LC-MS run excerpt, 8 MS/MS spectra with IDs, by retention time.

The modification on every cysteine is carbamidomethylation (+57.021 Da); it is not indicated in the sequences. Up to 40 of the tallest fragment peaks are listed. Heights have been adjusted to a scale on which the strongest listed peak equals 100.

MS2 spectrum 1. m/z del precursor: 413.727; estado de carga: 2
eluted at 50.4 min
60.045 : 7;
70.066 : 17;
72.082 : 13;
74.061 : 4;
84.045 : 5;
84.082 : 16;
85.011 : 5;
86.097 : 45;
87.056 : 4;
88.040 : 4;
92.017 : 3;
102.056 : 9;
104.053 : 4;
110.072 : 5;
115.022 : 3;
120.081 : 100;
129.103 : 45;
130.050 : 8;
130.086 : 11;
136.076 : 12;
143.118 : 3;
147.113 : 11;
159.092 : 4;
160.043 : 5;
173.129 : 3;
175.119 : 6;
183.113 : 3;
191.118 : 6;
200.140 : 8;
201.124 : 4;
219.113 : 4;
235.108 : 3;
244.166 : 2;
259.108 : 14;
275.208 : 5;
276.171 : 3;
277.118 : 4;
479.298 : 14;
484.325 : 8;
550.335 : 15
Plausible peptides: {"[+42.0106]-SFAGFKK": 0.99}
Modified residues: acetylation on the N-terminus
Explained peaks: y1 = 147.11, y2 = 275.21, y4 = 479.30, y5 = 550.34, b1 = 130.05, b2 = 277.12, y1-H2O = 129.10, y1-NH3 = 130.09, b2-H2O = 259.11, a1 = 102.06, int. FA-CO = 191.12, int. FA = 219.11, int. FK = 276.17, S immonium = 60.05, K-NH3 immonium = 84.08, F immonium = 120.08

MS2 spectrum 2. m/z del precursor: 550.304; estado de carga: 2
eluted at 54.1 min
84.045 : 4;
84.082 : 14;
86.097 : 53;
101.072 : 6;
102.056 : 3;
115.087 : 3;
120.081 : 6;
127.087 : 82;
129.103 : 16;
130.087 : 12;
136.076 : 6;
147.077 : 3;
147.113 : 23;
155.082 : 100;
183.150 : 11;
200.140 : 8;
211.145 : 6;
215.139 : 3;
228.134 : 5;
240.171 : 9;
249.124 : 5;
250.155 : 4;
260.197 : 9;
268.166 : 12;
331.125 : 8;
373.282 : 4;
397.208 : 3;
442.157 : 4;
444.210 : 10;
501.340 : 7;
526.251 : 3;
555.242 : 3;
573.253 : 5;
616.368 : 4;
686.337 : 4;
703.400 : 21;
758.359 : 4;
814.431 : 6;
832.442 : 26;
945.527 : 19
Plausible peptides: {"GPLESDQLIK": 0.99}
Modified residues: none
Explained peaks: y1 = 147.11, y2 = 260.20, y3 = 373.28, y4 = 501.34, y5 = 616.37, y6 = 703.40, y7 = 832.44, y8 = 945.53, b2 = 155.08, b3 = 268.17, b4 = 397.21, y1-H2O = 129.10, y1-NH3 = 130.09, y7-H2O = 814.43, b3-H2O = 250.16, a2 = 127.09, a3 = 240.17, int. PL-CO = 183.15, int. PL = 211.15, int. SDQ = 331.13, int. SDQL = 444.21, E-H2O immonium = 84.05, K-NH3 immonium = 84.08, L/I immonium = 86.10, Q immonium = 101.07, E immonium = 102.06

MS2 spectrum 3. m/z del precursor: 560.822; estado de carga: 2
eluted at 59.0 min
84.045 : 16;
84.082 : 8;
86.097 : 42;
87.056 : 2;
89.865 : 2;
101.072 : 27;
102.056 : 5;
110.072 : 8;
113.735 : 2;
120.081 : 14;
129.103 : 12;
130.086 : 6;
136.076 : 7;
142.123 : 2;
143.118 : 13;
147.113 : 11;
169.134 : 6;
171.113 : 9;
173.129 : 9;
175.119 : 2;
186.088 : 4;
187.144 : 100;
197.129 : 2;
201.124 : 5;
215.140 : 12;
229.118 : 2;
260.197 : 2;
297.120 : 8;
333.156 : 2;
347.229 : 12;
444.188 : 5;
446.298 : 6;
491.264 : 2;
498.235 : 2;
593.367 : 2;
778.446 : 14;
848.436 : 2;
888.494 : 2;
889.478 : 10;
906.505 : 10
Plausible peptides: {"TIQGQFVSLK": 0.99}
Modified residues: none
Explained peaks: y1 = 147.11, y2 = 260.20, y3 = 347.23, y4 = 446.30, y5 = 593.37, y7 = 778.45, y8 = 906.51, b2 = 215.14, y1-H2O = 129.10, y1-NH3 = 130.09, y8-H2O = 888.49, y8-NH3 = 889.48, b2-H2O = 197.13, a2 = 187.14, int. SL-CO = 173.13, int. QG = 186.09, int. SL = 201.12, int. GQF = 333.16, Q-NH3 immonium = 84.05, K-NH3 immonium = 84.08, L/I immonium = 86.10, Q immonium = 101.07, F immonium = 120.08

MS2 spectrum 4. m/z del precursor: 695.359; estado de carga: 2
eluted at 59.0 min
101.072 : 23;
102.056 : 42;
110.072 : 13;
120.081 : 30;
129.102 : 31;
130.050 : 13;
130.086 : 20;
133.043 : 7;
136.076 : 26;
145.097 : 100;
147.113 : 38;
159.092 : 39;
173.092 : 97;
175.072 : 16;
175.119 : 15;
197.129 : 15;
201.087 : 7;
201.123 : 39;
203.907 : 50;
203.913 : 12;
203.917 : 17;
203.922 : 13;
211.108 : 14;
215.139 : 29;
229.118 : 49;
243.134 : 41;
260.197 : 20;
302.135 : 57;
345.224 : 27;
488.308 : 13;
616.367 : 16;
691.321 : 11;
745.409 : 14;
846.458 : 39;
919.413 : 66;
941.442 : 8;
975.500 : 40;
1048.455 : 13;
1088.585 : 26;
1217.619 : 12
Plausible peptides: {"TAELETEQDILK": 0.99}
Modified residues: none
Explained peaks: y1 = 147.11, y2 = 260.20, y4 = 488.31, y5 = 616.37, y6 = 745.41, y7 = 846.46, y8 = 975.50, y9 = 1088.59, y10 = 1217.62, b2 = 173.09, b3 = 302.14, y1-H2O = 129.10, y1-NH3 = 130.09, a2 = 145.10, int. AE = 201.09, int. EL-CO = 215.14, int. EL = 243.13, Q immonium = 101.07, E immonium = 102.06
Another precursor seems to contribute: EVIEPMACDGLR, charge 2, m/z 695.33; its peaks: y1 = 175.12, b2 = 229.12, y3 = 345.22, y6 = 691.32, y8 = 919.41, y9 = 1048.46

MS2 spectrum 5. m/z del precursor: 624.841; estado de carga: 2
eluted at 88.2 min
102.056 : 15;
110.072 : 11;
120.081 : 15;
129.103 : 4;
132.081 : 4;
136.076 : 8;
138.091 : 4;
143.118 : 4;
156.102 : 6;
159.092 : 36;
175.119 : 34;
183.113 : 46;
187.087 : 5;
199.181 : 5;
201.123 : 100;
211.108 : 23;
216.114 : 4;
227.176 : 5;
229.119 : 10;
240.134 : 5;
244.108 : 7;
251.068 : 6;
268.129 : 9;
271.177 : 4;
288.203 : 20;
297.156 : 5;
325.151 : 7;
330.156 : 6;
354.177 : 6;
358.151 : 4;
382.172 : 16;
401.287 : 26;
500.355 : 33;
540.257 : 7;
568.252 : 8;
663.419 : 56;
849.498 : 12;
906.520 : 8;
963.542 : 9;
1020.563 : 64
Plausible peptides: {"EVGGGWYVLLR": 0.99}
Modified residues: none
Explained peaks: y1 = 175.12, y2 = 288.20, y3 = 401.29, y4 = 500.36, y5 = 663.42, y6 = 849.50, y7 = 906.52, y8 = 963.54, y9 = 1020.56, b2 = 229.12, y2-NH3 = 271.18, b2-H2O = 211.11, b3-H2O = 268.13, b4-H2O = 325.15, b5-H2O = 382.17, b6-H2O = 568.25, a1 = 102.06, a2 = 201.12, int. LL-CO = 199.18, int. GW-CO = 216.11, int. LL = 227.18, int. GW = 244.11, int. GGGW = 358.15, Y immonium = 136.08, W immonium = 159.09

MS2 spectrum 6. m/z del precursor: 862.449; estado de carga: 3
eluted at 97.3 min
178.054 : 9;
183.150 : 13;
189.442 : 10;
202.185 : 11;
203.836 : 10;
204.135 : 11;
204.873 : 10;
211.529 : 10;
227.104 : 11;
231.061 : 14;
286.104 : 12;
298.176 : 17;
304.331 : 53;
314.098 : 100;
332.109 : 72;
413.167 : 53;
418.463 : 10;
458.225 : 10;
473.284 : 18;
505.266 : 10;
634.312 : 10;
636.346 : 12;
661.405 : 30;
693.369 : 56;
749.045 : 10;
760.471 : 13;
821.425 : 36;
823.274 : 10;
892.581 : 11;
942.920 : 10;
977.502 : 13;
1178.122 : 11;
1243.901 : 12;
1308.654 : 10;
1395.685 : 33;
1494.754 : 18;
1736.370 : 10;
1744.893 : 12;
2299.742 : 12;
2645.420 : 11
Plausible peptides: {"DDTVPSLIHLVSASSELQGYAVQR": 0.90}
Modified residues: none
Explained peaks: y4 = 473.28, y5 = 636.35, y6 = 693.37, y7 = 821.43, y12 = 1308.65, y13 = 1395.69, y14 = 1494.75, y16 = 1744.89, b2 = 231.06, b3 = 332.11, b3-H2O = 314.10, b4-H2O = 413.17, int. TVP = 298.18, int. SELQ = 458.23, int. PSLIHL = 661.41

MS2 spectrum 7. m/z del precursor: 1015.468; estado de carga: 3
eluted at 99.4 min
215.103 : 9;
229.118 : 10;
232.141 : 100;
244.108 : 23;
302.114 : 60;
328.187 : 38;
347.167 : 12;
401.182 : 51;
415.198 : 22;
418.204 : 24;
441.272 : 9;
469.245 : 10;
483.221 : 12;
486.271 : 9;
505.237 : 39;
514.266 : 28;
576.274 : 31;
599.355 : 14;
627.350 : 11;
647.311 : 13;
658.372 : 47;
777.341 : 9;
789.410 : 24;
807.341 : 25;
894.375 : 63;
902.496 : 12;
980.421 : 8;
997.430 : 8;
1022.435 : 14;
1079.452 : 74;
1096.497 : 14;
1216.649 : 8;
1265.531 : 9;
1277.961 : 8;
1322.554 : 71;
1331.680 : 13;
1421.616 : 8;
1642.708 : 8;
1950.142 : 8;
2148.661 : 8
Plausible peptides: {"WDVLLPTGSGTFEGYVGWGQSCAASADGR": 0.99}
Modified residues: only the fixed ones
Explained peaks: y2 = 232.14, y3 = 347.17, y4 = 418.20, y5 = 505.24, y6 = 576.27, y7 = 647.31, y8 = 807.34, y9 = 894.38, y10 = 1022.44, y11 = 1079.45, y12 = 1265.53, y13 = 1322.55, y14 = 1421.62, b2 = 302.11, b3 = 401.18, b4 = 514.27, b5 = 627.35, a4 = 486.27, a5 = 599.36, int. DV = 215.10, int. GW = 244.11, int. DVL = 328.19, int. DVLL = 441.27

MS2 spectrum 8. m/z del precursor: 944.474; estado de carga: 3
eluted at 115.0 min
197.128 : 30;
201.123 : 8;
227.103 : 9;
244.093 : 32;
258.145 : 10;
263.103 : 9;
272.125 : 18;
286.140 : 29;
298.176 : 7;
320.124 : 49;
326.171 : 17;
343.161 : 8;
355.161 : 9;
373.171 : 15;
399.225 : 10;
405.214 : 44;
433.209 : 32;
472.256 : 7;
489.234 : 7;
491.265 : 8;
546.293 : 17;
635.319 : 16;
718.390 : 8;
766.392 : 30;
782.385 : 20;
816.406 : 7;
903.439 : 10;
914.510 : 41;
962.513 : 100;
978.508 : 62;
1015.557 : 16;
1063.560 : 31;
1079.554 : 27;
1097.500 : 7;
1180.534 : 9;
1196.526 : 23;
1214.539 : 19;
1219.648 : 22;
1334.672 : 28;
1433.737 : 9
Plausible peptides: {"FDGILGMAYETISVDGVTPVFQNMVK": 0.90}
Modified residues: none
Explained peaks: y4 = 491.27, y6 = 766.39, y8 = 962.51, y9 = 1063.56, y11 = 1219.65, y12 = 1334.67, y13 = 1433.74, b2 = 263.10, b3 = 320.12, b4 = 433.21, b5 = 546.29, b10 = 1097.50, b11-H2O = 1180.53, a4 = 405.21, int. PV = 197.13, int. IS = 201.12, int. GVT = 258.15, int. VDG = 272.13, int. DGI = 286.14, int. VTP = 298.18, int. DGVT = 373.17, int. DGIL = 399.23, int. PVFQ = 472.26

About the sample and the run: Peptides were produced with trypsin as the protease. MS/MS acquired on Q Exactive.